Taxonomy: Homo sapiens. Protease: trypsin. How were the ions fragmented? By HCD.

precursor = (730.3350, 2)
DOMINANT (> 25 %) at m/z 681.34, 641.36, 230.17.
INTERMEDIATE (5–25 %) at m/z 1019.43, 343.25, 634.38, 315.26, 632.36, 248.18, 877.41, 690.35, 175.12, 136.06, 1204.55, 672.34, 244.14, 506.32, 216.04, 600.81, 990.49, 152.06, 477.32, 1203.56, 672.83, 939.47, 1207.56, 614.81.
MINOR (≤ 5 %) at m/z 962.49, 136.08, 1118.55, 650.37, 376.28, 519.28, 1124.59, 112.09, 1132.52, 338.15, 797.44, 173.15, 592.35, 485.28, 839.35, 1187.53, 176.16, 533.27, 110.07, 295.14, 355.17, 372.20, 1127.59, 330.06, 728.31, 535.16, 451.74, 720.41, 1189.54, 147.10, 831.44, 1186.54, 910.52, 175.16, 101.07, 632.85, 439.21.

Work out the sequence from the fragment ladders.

Precursor at m/z 730.3350 and 2+, hence neutral mass 1458.655 Da.

We read the b series from the N-terminus, starting from a proton (1.007):
b1 343.25: +342.24 = L/I with the terminal +229.16
b2 506.32: +163.07 = Y
b3 634.38: +128.06 = Q
b4 877.41: +243.03 = Y(+79.97)
b5 990.49: +113.08 = L/I
b6 1118.55: +128.06 = Q
From the last b ion to the whole peptide (MH+, less water): 323.10 = perhaps C(+57.02) + Y (order unknown)

Partial sequence: (tmt)-LYQY(ph)LQ[gap 323.10]. L is written for L/I.

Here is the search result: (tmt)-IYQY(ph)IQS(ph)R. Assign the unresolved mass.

The gap of 323.10 is S(ph)R, calculated 323.099.
Whole peptide: calculated 1458.651 Da, measured 1458.655.

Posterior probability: 99%
Peak assignments: Q immonium (101.07), R-NH3 immonium (112.09), Y immonium (136.08), y1 (175.12), Y(ph) immonium (216.04), tag ion (230.17), y2-H3PO4 (244.14), a1 (315.26), b1 (343.25), y3-H3PO4 (372.20), y4-H3PO4 (485.28), b2 (506.32), internal-YQY(ph) (535.16), b3 (634.38), precursor-H3PO4++ (681.34), y5-H3PO4 (728.31), b4 (877.41), a5 (962.49), b5 (990.49), y7-H3PO4 (1019.43), b6 (1118.55)